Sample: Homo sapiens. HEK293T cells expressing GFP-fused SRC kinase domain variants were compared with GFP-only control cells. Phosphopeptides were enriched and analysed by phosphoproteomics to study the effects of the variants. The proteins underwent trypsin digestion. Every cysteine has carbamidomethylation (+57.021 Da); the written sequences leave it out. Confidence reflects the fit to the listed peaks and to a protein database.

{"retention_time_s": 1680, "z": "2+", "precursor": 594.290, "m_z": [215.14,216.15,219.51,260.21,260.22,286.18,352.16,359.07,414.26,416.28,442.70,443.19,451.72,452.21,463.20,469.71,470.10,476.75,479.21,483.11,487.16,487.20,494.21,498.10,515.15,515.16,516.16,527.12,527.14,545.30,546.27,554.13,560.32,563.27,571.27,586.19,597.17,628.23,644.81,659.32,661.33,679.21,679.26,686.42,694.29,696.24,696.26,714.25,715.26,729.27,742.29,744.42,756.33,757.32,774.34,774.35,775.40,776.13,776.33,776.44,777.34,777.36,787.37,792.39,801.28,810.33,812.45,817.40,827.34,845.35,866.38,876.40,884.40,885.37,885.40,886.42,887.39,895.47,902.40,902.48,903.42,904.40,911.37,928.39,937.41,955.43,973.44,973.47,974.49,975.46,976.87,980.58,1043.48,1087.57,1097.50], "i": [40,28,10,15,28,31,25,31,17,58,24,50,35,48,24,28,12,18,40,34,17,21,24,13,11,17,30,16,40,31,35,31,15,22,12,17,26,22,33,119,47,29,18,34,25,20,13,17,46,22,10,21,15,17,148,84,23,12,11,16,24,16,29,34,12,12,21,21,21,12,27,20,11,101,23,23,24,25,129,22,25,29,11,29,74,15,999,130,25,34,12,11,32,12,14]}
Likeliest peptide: TIAQDY(ph)GVLK (confidence 0.99)
Modified residues: phosphorylation on Y6
Molecular formula: C50H83N12O19P
Calculated monoisotopic mass: 1186.5635 Da
Backbone bonds with an ion: 6 of 9
Source protein: Peroxiredoxin-1 (PRDX1, Q06830)
Location: 111-120
Organism: Homo sapiens
Order taken from the database: T1-I2, G7-V8, L9-K10
Identified fragments: {"b2": 215.14, "b3": 286.18, "y4": 416.28, "y7-H2O++": 442.70, "y7-NH3++": 443.19, "prec-H3PO4++": 545.30, "y5": 659.32, "y6-H2O": 756.33, "y6-NH3": 757.32, "y6": 774.34, "y7-H2O": 884.40, "y7-NH3": 885.37, "y7": 902.40, "b8-NH3": 911.37, "b8": 928.39, "y8-H2O": 955.43, "y8": 973.44}